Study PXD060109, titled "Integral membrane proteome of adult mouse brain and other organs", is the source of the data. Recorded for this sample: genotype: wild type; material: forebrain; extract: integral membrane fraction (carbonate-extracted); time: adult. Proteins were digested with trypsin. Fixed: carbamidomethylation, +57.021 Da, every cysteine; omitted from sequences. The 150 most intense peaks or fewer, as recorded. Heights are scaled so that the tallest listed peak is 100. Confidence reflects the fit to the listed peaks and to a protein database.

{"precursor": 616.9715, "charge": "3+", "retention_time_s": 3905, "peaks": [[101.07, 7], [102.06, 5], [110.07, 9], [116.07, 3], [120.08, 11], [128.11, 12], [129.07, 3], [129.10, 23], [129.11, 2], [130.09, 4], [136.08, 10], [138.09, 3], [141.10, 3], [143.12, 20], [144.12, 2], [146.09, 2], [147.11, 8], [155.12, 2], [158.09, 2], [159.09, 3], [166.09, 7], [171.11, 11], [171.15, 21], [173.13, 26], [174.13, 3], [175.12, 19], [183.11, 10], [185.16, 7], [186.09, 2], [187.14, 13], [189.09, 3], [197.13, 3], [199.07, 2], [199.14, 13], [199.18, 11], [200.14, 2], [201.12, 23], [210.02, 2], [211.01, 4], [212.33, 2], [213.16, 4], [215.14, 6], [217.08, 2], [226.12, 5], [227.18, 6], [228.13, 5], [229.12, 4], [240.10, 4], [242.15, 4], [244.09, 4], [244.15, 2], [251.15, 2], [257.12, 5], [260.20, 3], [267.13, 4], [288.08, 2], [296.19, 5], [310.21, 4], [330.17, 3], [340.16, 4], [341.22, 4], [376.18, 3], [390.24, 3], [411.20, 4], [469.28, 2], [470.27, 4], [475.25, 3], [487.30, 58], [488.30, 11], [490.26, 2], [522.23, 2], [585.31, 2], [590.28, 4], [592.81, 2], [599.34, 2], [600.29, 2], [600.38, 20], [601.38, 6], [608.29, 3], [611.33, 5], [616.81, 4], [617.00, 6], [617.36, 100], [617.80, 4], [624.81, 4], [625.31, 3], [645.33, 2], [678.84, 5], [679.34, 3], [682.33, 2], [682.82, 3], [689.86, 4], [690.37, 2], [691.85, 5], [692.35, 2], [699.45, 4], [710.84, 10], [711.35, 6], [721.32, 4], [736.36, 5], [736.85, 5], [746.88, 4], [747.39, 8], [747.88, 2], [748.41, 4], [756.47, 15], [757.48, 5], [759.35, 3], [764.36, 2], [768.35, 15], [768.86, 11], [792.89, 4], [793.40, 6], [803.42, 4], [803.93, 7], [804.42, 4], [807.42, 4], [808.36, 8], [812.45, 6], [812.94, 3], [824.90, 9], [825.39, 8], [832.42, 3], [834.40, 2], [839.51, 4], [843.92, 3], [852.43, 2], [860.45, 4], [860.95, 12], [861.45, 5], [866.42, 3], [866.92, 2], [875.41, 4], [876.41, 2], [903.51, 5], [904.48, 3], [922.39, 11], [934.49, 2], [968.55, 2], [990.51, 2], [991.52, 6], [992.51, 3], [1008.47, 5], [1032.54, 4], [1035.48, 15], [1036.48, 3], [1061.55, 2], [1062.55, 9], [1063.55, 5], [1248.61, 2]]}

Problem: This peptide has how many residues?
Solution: A total of 17 residues.

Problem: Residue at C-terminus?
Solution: It is arginine (R).

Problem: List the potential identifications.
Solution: VTLDGDSEEM(ox)GVIPSKR
Est. probability: 99%

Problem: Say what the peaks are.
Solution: 175.12 (y1+ +R); 390.24 (y3+ +SK); 487.30 (y4+ +P); 244.15 (y4++); 600.38 (y5+ +I); 699.45 (y6+ +V); 756.47 (y7+ +G); 903.51 (y8+ +M(ox)); 1032.54 (y9+ +E); 1248.61 (y11+ +SE); 624.81 (y11++); 682.33 (y12++ +D); 710.84 (y13++ +G); 768.35 (y14++ +D); 824.90 (y15++ +L); 875.41 (y16++ +T); 201.12 (b2+ +VT); 158.09 (y1-NH3+); 470.27 (y4-NH3+); 341.22 (y6-H2O++); 839.51 (y8-CH4SO+); 968.55 (y9-CH4SO+); 592.81 (y11-CH4SO++); 678.84 (y13-CH4SO++); 759.35 (y14-H2O++); 866.42 (y16-H2O++); 183.11 (b2-H2O+); 296.19 (b3-H2O+); 173.13 (a2+); 288.08 (DGD internal); 310.21 (VIP internal); 330.17 (TLD internal); 102.06 (imm E); 129.11 (imm R); 174.13 (a2+ isotope); 488.30 (y4+ isotope); 601.38 (y5+ isotope); 625.31 (y11++ isotope); 679.34 (y13-CH4SO++ isotope); 711.35 (y13++ isotope); 757.48 (y7+ isotope); 768.86 (y14++ isotope); 825.39 (y15++ isotope); 866.92 (y16-H2O++ isotope)

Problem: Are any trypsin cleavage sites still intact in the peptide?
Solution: Missed cleavages: 1; C-terminal to K16.